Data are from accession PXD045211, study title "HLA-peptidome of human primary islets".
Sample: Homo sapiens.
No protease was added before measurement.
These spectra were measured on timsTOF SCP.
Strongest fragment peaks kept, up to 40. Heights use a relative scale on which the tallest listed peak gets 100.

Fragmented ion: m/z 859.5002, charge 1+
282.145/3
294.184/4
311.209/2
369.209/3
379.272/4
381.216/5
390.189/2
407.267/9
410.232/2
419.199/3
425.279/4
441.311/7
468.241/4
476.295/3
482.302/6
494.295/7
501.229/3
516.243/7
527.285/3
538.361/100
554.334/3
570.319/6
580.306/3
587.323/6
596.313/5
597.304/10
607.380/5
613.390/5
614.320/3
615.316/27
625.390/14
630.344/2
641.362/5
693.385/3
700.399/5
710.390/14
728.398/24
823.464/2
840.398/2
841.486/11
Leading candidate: FSSPPVIL (0.99)
Mods: none; Calculated monoisotopic mass: 858.4851 Da; Precursor mass error: +9.1 ppm; Share of listed intensity explained: 75%; Cleavages seen: 6 of 7; Neutral mass: 858.493 Da; Stretches of unproven order: F1-S2
Annotated peaks:
538.361,y5
615.316,b6
728.398,b7
710.390,b7-H2O
625.390,y6
841.486,parent-H2O
597.304,b6-H2O
407.267,internal-PPVI
516.243,b5
441.311,y4
587.323,a6
607.380,y6-H2O
381.216,internal-SPPV
700.399,a7
294.184,internal-PPV
419.199,b4
282.145,internal-SPP